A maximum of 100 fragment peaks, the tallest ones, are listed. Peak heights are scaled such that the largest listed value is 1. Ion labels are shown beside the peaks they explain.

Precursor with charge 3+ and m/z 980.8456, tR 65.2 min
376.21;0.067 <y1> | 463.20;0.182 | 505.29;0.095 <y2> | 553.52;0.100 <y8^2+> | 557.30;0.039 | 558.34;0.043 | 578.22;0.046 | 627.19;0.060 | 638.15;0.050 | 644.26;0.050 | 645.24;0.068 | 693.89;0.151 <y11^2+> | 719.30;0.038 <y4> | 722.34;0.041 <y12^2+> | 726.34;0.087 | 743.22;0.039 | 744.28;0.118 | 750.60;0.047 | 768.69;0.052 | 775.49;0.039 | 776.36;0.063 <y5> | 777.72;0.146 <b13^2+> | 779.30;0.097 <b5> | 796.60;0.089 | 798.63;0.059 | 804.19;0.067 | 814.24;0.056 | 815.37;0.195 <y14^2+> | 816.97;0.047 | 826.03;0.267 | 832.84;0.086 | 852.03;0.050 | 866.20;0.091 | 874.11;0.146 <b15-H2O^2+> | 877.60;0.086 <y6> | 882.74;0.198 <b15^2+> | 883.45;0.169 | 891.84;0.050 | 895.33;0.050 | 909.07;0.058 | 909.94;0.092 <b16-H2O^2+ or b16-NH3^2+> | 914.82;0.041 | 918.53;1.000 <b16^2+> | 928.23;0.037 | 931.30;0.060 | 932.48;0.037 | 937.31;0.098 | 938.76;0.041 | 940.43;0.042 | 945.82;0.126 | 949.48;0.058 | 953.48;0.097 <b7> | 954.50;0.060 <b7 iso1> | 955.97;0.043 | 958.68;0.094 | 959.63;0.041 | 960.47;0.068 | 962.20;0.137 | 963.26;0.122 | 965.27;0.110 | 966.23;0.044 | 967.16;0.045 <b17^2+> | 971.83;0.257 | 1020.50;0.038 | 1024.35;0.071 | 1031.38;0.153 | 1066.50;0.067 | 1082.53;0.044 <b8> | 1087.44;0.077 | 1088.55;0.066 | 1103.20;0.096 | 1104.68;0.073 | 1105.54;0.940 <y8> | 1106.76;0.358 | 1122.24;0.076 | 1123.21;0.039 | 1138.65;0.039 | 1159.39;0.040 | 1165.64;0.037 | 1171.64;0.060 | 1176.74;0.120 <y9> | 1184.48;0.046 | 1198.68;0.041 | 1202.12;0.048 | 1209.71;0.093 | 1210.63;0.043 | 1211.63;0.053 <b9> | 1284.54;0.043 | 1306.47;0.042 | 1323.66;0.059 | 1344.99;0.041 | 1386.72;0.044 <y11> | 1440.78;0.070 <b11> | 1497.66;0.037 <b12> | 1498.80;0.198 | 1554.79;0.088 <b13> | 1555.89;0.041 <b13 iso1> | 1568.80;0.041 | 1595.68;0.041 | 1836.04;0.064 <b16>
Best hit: (tmt)-YLSSVSSQ(deam)ETQGGPLAPMTGTIEK(tmt) [moderate, 65%]; (tmt)-YLSSVSSQETQ(deam)GGPLAPMTGTIEK(tmt) [very weak, 25%]
The fragments leave the site open.
From protein: Methylcrotonoyl-CoA carboxylase subunit alpha, mitochondrial (MCCC1, Q96RQ3)
Residues: 636-659
Taxon: Homo sapiens
Observed mass: 2939.515 Da

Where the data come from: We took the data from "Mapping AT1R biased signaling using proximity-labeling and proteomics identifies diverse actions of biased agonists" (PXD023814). Species of origin: Homo sapiens. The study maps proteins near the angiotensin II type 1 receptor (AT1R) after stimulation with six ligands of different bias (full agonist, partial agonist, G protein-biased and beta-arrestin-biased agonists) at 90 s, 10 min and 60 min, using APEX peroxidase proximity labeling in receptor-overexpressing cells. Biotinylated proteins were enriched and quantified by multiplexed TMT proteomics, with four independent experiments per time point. Sample details: material: cells (streptavidin-enriched proximity-labeled proteins); genotype: doxycycline-inducible AT1R-APEX overexpression; extract: biotin-streptavidin enrichment; method: TMT multiplexed labeling, Orbitrap. The proteins were cleaved with trypsin. Fragmentation was done with CID. Fragments were measured at unit resolution, so match them within 0.5 m/z.